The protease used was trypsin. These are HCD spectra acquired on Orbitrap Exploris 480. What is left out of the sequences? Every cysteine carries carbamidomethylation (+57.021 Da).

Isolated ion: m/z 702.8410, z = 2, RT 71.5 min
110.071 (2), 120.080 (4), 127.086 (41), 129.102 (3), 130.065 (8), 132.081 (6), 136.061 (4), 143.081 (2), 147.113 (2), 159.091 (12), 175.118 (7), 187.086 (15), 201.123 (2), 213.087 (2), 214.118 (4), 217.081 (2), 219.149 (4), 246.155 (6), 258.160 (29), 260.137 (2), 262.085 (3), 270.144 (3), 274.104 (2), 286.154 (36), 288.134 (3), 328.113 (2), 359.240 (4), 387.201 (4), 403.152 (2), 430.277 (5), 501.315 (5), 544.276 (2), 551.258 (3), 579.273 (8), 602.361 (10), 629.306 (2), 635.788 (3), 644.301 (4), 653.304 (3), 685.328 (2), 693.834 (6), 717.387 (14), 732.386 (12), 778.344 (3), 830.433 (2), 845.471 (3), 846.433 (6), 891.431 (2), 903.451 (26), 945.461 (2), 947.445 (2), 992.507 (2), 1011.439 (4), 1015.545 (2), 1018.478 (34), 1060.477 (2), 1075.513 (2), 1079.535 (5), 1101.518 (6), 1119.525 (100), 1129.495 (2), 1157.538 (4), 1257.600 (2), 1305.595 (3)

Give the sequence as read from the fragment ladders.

In neutral form, the 2+ precursor at m/z 702.8410 has a mass of 1403.667 Da.

Series: y; read from: C-terminus; start: water plus a proton (19.018):
y1 175.118: +156.100 = R
y2 246.155: +71.037 = A
y3 359.240: +113.085 = L/I
y4 430.277: +71.037 = A
y5 501.315: +71.038 = A
y6 602.361: +101.046 = T
y7 717.387: +115.026 = D
y8 846.433: +129.046 = E
y9 903.451: +57.018 = G
y10 1018.478: +115.027 = D
y11 1119.525: +101.047 = T
y12 1305.595: +186.070 = W
What remains between the final y ion and the whole peptide (MH+)? 99.08 = V

The b series is read from the N-terminus and starts from a proton (1.007):
b2 286.154: +285.147 = a gap that could be E + R, or V + W
b3 387.201: +101.047 = T

Match = VWTDGEDTAALAR, mass (calc.) = 1403.668 Da. The steps do not tell L from I, so the letters chosen there are not shown by the ladders.

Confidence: 99%
Identified fragments:
ion	m/z
immonium W	159.091
y1	175.118
internal TD	217.081
y2	246.155
a2	258.160
internal WT-CO	260.137
internal TDG	274.104
b2	286.154
internal WT	288.134
y3	359.240
b3	387.201
y4	430.277
y5	501.315
y11-H2O²⁺	551.258
y6	602.361
y12-H2O²⁺	644.301
y12²⁺	653.304
parent-H2O²⁺	693.834
y7	717.387
y8	846.433
y9	903.451
y10	1018.478
y11-H2O	1101.518
y11	1119.525
y12	1305.595
Another precursor seems to contribute: AAALSM(ox)IPTSTGAAK, charge 2, m/z 703.38; its peaks: b2 143.081, y1 147.113, b3 214.118, y8 732.386, y9 845.471, y10 992.507, y11 1079.535